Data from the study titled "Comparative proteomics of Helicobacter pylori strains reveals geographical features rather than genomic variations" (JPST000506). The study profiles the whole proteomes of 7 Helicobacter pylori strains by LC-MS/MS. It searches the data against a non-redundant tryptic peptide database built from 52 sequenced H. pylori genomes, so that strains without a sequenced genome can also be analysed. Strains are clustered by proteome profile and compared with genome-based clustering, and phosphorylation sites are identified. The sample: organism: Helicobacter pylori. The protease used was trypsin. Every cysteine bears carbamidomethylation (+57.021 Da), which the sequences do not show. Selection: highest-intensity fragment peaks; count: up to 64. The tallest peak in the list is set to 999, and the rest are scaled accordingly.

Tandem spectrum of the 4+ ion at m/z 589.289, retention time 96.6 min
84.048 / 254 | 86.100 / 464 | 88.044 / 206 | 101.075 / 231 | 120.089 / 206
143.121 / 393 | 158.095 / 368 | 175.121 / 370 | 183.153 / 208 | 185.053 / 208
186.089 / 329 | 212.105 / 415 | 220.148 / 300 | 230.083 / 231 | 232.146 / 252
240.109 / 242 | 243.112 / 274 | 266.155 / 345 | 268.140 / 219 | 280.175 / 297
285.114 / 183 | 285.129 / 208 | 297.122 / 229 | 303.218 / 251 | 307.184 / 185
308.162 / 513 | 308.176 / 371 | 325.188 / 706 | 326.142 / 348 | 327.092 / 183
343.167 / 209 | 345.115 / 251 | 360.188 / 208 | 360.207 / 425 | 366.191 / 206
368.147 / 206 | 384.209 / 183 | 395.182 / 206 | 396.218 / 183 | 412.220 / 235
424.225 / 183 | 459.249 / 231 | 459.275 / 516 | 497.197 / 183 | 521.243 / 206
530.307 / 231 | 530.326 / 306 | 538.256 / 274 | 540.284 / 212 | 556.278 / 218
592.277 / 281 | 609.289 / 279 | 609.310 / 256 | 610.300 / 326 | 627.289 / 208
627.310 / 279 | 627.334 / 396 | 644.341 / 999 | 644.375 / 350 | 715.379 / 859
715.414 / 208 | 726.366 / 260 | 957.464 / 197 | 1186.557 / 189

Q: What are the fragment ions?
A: 175.121 [y1+], 459.275 [y4+], 530.307 [y5+], 644.341 [y6+], 715.379 [y7+], 1186.557 [y11+], 212.105 [b2+], 325.188 [b3+], 412.220 [b4+], 556.278 [b6+], 627.310 [b7+], 726.366 [b8+], 158.095 [y1-NH3+], 343.167 [y3-NH3+], 308.162 [b3-NH3+], 538.256 [b6-H2O+], 609.289 [b7-H2O+]

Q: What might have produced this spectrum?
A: NPISGSAVNSAGIDNNQANAVQGR
Chance of being right: 99%

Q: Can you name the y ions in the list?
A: y1, y4, y5, y6, y7 and y11.

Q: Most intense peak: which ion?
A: What appears at m/z 644.341 is y6+, namely the last 6 residues (NAVQGR), charge 1+.